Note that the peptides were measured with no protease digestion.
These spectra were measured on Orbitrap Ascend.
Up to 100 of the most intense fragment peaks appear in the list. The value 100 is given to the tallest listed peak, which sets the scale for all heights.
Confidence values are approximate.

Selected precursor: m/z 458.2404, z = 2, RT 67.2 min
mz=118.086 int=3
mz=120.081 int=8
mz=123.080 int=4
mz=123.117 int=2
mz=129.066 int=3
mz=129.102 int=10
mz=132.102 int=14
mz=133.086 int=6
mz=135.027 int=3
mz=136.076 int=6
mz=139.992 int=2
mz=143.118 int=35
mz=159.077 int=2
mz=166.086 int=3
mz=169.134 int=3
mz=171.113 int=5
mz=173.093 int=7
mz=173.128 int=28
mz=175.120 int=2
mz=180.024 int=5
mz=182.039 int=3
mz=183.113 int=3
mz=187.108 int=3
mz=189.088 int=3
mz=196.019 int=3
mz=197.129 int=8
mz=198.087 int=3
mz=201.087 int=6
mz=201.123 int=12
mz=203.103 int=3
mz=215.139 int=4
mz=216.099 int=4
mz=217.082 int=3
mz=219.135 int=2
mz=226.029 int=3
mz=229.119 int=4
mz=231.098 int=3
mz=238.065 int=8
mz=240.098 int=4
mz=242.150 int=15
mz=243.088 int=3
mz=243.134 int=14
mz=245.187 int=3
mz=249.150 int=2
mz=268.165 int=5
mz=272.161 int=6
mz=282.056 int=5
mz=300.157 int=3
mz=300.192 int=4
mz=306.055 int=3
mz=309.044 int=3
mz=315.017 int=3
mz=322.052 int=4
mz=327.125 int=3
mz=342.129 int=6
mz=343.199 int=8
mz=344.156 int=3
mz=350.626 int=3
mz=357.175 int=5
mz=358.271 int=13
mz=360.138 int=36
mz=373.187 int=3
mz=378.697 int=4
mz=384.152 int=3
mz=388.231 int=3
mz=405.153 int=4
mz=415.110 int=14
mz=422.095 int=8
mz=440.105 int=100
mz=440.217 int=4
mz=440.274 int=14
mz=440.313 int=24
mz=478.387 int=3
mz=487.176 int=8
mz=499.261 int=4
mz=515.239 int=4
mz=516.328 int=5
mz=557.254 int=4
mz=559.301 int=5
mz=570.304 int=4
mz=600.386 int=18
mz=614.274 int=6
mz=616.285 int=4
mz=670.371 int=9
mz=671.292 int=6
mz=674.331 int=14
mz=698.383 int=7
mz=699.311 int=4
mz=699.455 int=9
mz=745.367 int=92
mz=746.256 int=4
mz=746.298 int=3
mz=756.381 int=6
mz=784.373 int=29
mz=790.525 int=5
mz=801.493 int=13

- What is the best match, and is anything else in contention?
  GLADRCPAL
Certainty: very likely

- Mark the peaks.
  {"y1": 132.102, "a2": 143.118, "b2": 171.113, "b3": 242.150, "internal LAD": 300.157, "y3": 300.192, "b4": 357.175, "y7^2": 373.187, "y5": 559.301, "b6": 616.285, "y6": 674.331, "y7": 745.367, "a8": 756.381, "b8": 784.373}

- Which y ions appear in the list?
  y1, y3, y5, y6 and y7.

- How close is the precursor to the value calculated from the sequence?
  The calculated m/z comes out at 458.2395, for an error of +2.0 ppm.

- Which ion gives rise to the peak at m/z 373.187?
  The ion y7^2 gives the peak at m/z 373.187; it corresponds to the last 7 residues (ADRCPAL), charge 2+.